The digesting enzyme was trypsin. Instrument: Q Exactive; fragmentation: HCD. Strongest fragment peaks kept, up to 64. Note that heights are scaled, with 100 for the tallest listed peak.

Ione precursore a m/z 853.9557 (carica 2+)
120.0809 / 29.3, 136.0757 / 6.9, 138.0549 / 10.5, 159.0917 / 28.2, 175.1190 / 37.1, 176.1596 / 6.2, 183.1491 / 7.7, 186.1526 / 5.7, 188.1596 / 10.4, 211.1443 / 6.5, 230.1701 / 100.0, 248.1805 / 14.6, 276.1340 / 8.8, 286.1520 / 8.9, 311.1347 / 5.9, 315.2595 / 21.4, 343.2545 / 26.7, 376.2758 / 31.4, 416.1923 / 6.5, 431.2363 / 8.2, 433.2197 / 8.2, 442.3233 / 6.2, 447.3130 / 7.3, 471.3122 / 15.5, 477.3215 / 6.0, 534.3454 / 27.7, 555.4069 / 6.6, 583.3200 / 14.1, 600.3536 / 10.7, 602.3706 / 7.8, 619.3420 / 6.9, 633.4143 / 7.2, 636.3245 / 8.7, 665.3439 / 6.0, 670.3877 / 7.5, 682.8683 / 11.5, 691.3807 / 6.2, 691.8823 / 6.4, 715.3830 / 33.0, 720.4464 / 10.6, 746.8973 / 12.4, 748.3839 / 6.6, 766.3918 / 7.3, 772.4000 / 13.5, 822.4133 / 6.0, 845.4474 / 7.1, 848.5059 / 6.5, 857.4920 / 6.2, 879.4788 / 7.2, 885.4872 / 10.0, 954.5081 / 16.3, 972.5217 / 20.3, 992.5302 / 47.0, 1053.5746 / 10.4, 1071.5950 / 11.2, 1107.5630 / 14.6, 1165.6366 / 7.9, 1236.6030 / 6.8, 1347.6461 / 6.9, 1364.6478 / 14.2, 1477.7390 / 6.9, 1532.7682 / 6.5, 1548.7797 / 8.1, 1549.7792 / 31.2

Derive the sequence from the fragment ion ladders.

Precursor m/z 853.9557 at 2+ works out to 1705.897 Da neutral mass.

y series, read from the C-terminus, starting from water plus a proton (19.018):
y1 175.1190: +156.1012 = R
y? 636.3245: +461.2055 = a stretch of undetermined residues
y? 822.4133: +186.0888 = a gap that fits W, or S + V (order open)
y? 992.5302: +170.1169 = a gap that fits A + V, or G + L/I (order open)
y? 1107.5630: +115.0328 = D
y? 1236.6030: +129.0400 = E
y? 1364.6478: +128.0448 = Q
From the final y ion to the full peptide (MH+): 342.26 = L/I with the terminal +229.16

Take a proton (1.007) as the start and read the b series from the N-terminus:
b1 343.2545: +342.2472 = L/I with the terminal +229.16
b2 471.3122: +128.0577 = Q
b3 600.3536: +129.0414 = E
b4 715.3830: +115.0294 = D
b5 772.4000: +57.0170 = G
b6 885.4872: +113.0872 = L/I
b7 972.5217: +87.0345 = S
b8 1071.5950: +99.0733 = V

Combined: (tmt)-LQEDGLSV<gap 461.2055>R. These steps give only the mass of each gap. I and L are not distinguished.

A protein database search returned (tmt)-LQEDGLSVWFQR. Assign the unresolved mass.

The gap of 461.2055 is WFQ, calculated 461.206.
Calculated mass 1705.899 Da; observed 1705.897 Da.

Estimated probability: 0.99
Labelled peaks: y1 = 175.1190, y4 = 636.3245, y6 = 822.4133, y8 = 992.5302, y9 = 1107.5630, y10 = 1236.6030, y11 = 1364.6478, b1 = 343.2545, b2 = 471.3122, b3 = 600.3536, b4 = 715.3830, b5 = 772.4000, b6 = 885.4872, b7 = 972.5217, b8 = 1071.5950, y2-NH3 = 286.1520, y3-NH3 = 433.2197, y11-NH3 = 1347.6461, b3-NH3 = 583.3200, b7-H2O = 954.5081, b8-H2O = 1053.5746, a1 = 315.2595, a6 = 857.4920, precursor-NH3 2+ = 845.4474, int. FQ = 276.1340, F immonium = 120.0809, W immonium = 159.0917, whole tag = 230.1701
Looks chimeric with: (tmt)-RWFGFLEAQQAFQSVGTK(tmt) (3+, m/z 853.47): y1 = 376.2758, y2 = 477.3215, y3 = 534.3454, y4 = 633.4143, y5 = 720.4464, y6 = 848.5059, b7 = 1165.6366